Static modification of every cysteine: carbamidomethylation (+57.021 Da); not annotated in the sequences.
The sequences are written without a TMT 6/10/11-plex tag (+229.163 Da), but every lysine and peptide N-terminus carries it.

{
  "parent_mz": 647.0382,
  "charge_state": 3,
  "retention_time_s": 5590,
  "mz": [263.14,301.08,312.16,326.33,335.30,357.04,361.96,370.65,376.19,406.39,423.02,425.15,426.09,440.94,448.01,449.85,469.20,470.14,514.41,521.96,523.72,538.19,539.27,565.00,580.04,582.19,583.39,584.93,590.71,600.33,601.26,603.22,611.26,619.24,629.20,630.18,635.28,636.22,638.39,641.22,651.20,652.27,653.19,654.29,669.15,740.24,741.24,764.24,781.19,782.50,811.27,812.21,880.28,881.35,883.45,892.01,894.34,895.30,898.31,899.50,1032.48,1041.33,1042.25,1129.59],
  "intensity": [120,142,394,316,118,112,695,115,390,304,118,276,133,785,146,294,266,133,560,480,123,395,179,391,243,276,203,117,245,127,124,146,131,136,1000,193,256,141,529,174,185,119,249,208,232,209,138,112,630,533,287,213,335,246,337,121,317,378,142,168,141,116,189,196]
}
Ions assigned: 781.19 -> y6, 514.41 -> b9-H2O^2+ or y14^3+, 538.19 -> y4, 312.16 -> y2, 565.00 -> y9^2+, 883.45 -> b15^2+, 894.34 -> y7, 449.85 -> b8^2+, 425.15 -> y3, 582.19 -> b4, 469.20 -> b3, 653.19 -> y5, 740.24 -> b6, 651.20 -> b5-H2O, 539.27 -> y4 iso1, 301.08 -> b1, 898.31 -> b8, 600.33 -> y10^2+, 1041.33 -> y8, 764.24 -> y6-NH3
Likeliest peptide: APAISAASFLQDLIHR (prob. 0.99)
Modifications: only the fixed ones | Chemical formula: C85[13C]4H144N23[15N]O24 | Calculated mass: 1938.0890 Da | Error: +1.9 ppm | Cleavages seen: 13 of 15 | Protein: Metal cation symporter ZIP14 (SLC39A14, Q15043) | Position in protein: 35-50 | Measured neutral mass: 1938.093 Da

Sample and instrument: The sample was prepared from Homo sapiens. Recorded for this sample: material: cells (streptavidin-enriched proximity-labeled proteins); genotype: doxycycline-inducible AT1R-APEX overexpression; extract: biotin-streptavidin enrichment; method: TMT multiplexed labeling, Orbitrap. Digestion: trypsin. Fragment ions were generated by CID. Fragment masses are of low resolution, good to about 0.5 m/z.